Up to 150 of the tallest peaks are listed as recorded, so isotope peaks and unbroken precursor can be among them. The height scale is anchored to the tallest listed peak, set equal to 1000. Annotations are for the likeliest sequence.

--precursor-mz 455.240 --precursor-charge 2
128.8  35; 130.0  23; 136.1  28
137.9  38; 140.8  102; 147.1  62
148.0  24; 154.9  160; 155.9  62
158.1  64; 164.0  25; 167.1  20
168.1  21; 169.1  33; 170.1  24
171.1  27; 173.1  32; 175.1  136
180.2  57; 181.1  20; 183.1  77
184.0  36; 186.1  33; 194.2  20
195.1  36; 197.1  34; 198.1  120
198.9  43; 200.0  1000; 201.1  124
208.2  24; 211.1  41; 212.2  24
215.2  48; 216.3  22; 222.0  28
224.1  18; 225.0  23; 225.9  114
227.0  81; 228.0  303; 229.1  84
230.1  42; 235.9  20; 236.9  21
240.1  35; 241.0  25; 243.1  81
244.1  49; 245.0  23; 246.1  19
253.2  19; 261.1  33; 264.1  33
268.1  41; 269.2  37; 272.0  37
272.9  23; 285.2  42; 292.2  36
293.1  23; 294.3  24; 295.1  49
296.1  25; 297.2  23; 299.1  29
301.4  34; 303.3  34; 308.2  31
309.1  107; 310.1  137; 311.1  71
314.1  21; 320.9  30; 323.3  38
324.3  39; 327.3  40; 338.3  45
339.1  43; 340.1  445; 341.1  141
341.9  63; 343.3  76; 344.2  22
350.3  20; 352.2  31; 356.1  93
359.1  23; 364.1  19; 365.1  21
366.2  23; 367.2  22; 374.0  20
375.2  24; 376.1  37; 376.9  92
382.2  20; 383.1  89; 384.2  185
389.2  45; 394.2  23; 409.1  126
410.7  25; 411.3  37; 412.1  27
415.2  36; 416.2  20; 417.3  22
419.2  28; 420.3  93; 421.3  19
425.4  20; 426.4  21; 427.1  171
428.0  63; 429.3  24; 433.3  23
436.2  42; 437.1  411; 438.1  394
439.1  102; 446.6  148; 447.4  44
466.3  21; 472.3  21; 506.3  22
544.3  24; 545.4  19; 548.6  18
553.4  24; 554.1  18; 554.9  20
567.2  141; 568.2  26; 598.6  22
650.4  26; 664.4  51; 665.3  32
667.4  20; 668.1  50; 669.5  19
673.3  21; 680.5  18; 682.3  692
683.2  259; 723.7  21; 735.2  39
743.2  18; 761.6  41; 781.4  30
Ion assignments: 147.1 y1 +K, 310.1 y2 +Y, 567.2 y4 +EK, 682.3 y5 +D, 228.0 b2 +NI, 200.0 a2, 568.2 y4 iso1, 683.2 y5 iso1
Shortlist:
- NIDEKYK (confidence 99%)
Formula: C40H64N10O14
Monoisotopic mass: 908.4603 Da
Bond coverage: 4 of 6
Protein match: Methyl-accepting chemotaxis protein II (tar, P07017)
Residues: 122-128
Observed mass: 908.465 Da
Order not fixed by the main ion series: N1-I2, E4-K5

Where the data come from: Species: Escherichia coli. Sample details: material: cells. The digest was prepared with trypsin. Which instrument and fragmentation? LTQ Orbitrap Elite and CID. Fragment tolerance: 0.5 m/z.